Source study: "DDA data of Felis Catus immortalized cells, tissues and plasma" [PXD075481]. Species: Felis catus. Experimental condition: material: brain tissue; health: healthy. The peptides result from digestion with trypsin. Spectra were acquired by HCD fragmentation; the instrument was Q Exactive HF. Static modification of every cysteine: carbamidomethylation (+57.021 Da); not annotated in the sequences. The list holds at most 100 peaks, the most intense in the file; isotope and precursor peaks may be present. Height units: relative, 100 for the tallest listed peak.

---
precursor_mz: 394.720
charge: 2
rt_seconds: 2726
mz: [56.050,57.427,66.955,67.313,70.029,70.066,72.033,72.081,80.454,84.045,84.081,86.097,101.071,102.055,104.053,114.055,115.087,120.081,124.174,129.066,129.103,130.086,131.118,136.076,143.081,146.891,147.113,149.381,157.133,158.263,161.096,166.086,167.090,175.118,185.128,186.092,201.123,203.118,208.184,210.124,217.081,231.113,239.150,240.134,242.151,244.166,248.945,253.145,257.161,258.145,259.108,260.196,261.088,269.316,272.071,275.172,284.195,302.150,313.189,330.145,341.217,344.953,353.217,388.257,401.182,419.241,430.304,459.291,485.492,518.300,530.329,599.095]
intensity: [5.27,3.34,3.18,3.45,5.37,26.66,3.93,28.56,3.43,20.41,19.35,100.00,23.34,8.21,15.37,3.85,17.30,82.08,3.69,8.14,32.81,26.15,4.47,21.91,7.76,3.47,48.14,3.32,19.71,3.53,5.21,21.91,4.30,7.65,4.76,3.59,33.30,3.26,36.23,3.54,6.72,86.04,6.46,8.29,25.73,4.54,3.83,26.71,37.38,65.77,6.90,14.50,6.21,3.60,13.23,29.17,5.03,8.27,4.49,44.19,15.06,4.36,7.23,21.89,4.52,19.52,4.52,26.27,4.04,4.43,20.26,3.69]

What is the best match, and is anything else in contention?
(pyro)-QFAAIQK
Reliability: confident, 99%

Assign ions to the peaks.
a1 at 84.045, imm. K-NH3 at 84.081, imm. L/I at 86.097, imm. Q at 101.071, internal AA-CO at 115.087, imm. F at 120.081, y1-H2O at 129.103, y1-NH3 at 130.086, internal AA at 143.081, y1 at 147.113, internal AI-CO at 157.133, internal AI at 185.128, a2 at 231.113, internal IQ at 242.151, y2-H2O at 257.161, y2-NH3 at 258.145, b2 at 259.108, y2 at 275.172, a3 at 302.150, internal AIQ at 313.189, b3 at 330.145, y3 at 388.257, b4 at 401.182, y4 at 459.291, y5 at 530.329

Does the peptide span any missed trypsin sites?
None were missed.